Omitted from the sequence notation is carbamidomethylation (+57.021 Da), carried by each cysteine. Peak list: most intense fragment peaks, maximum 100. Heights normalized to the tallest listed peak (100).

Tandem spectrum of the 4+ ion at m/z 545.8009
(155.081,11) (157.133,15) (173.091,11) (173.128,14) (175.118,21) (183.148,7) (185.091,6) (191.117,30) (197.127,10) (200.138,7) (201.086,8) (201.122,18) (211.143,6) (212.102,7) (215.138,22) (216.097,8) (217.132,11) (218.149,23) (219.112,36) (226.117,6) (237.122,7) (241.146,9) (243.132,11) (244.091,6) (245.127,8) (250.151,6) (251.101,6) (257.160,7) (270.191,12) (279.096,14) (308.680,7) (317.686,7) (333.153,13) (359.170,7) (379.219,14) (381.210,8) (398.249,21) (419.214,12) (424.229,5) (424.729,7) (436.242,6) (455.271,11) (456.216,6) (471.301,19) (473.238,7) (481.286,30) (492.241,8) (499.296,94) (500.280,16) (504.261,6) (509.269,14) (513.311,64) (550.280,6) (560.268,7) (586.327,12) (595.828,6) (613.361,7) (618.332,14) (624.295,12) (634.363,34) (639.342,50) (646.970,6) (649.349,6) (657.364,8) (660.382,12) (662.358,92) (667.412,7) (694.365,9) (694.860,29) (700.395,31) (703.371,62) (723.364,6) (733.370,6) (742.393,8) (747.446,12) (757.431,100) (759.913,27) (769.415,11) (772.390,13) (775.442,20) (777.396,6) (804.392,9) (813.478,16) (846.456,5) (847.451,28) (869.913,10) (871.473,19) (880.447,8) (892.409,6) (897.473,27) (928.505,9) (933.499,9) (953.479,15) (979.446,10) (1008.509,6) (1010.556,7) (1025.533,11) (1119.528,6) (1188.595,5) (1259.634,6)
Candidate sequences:
1) RIQTYLQSTRPIVDQYAK	secure
Elemental formula: C97H158N28O29
Error: -0.2 ppm
Cleavages seen: 13 of 17
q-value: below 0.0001
Protein's organism: Sparus aurata
Peak annotations: internal PI-CO 183.148, b3-NH3++ 191.117, y2-H2O 200.138, y2-NH3 201.122, internal PI 211.143, internal QS 216.097, y2 218.149, b4-H2O++ 241.146, internal DQ 244.091, b4++ 250.151, b2 270.191, b6-H2O++ 379.219, y3 381.210, b3 398.249, a4 471.301, b4-H2O 481.286, y4-NH3 492.241, b4 499.296, y4 509.269, y10++ 595.828, y5 624.295, a5 634.363, y11++ 639.342, b5 662.358, y12-H2O++ 694.365, y12-NH3++ 694.860, y12++ 703.371, y6 723.364, a6 747.446, b6-H2O 757.431, y13++ 759.913, b6 775.442, y8 933.499

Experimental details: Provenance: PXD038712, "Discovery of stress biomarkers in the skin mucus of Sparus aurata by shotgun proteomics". Species: Sparus aurata. Sample conditions: material: skin mucus; treatment: hypoxia. The protease used was trypsin. Instrument used: Q Exactive.